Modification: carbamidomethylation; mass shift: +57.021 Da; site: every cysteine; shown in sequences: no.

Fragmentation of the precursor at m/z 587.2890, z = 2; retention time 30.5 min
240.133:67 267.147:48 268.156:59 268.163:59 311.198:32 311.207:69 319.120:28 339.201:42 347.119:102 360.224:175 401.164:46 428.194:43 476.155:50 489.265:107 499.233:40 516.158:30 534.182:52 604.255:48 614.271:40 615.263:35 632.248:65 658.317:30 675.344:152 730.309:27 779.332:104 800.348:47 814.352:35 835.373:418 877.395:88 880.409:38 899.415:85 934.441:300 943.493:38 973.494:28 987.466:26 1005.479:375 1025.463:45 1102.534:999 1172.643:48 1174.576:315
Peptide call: APAVCWEGVGK
Confidence: 99%
Other candidates: n/a
Modified residues: only the fixed ones
Chemical formula: C52H80N14O15S
Precursor error: -1.2 ppm
Matched intensity: 71%
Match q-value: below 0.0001
Taxon: Caulobacter vibrioides
Precursor neutral mass: 1172.563 Da
Residues the ladder does not order: G8-K11
Peaks accounted for: 240.13 [b3], 268.16 [internal PAV], 311.21 [a4], 319.12 [internal CW-CO], 339.20 [b4], 347.12 [internal CW], 360.22 [y4], 428.19 [internal PAVC], 476.16 [internal CWE], 489.27 [y5], 499.23 [b5], 614.27 [internal PAVCW], 658.32 [y6-NH3], 675.34 [y6], 814.35 [b7], 835.37 [y7], 934.44 [y8], 987.47 [y9-H2O], 1005.48 [y9], 1102.53 [y10]

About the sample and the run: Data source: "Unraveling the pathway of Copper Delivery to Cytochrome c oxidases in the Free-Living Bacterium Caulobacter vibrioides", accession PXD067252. The material is from Caulobacter vibrioides NA1000. Sample conditions: strain: NA1000; material: whole cells. The protein sample was treated with trypsin for digestion. Acquisition was done on timsTOF Pro.